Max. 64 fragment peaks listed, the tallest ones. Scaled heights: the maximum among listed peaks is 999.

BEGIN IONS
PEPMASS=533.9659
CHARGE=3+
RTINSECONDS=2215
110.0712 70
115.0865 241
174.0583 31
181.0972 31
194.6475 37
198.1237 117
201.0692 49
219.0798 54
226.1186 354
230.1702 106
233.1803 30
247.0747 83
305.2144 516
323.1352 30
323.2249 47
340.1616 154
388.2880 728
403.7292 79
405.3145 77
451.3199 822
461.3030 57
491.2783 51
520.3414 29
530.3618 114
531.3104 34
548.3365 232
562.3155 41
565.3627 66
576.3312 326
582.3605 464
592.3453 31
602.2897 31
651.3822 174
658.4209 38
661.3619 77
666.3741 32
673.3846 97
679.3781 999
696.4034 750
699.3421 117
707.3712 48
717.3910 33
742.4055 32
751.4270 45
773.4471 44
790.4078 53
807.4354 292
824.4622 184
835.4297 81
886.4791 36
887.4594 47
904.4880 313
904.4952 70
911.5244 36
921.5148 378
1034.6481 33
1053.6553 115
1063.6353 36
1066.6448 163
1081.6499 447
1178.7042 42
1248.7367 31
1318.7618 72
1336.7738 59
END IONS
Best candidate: MDK[TMTpro]PQNMK[TMTpro]
Estimated probability: 0.99
Matched intensity: 62% | Bond coverage: 6 of 7 | Protein match: Calcium-dependent secretion activator 1 (Cadps, Q62717) | Measured neutral mass: 1598.876 Da | Order not fixed by the main ion series: M1-D2
Assigned peaks:
m/z 451.3199: y1
m/z 582.3605: y2
m/z 696.4034: y3
m/z 824.4622: y4
m/z 921.5148: y5
m/z 247.0747: b2
m/z 679.3781: b3
m/z 904.4880: b5
m/z 807.4354: y4-NH3
m/z 661.3619: b3-H2O
m/z 886.4791: b5-H2O
m/z 887.4594: b5-NH3
m/z 219.0798: a2
m/z 651.3822: a3
m/z 198.1237: int. PQ-CO
m/z 226.1186: int. PQ
m/z 340.1616: int. PQN
m/z 520.3414: int. DK[TMTpro]-CO
m/z 530.3618: int. K[TMTpro]P
m/z 548.3365: int. DK[TMTpro]
m/z 658.4209: int. K[TMTpro]PQ
m/z 773.4471: int. DK[TMTpro]PQ
m/z 305.2144: tag ion

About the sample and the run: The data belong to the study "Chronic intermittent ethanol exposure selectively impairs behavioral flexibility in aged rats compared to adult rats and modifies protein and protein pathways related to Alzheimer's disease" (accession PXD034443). The sample was obtained from Rattus norvegicus. Experimental condition: material: hippocampus; time: young adult (8 weeks old at start); tmt mix: ethanol gavage and water gavage rats; fraction: 2. Enzyme used for proteolysis: trypsin. MS/MS acquired on Q Exactive HF.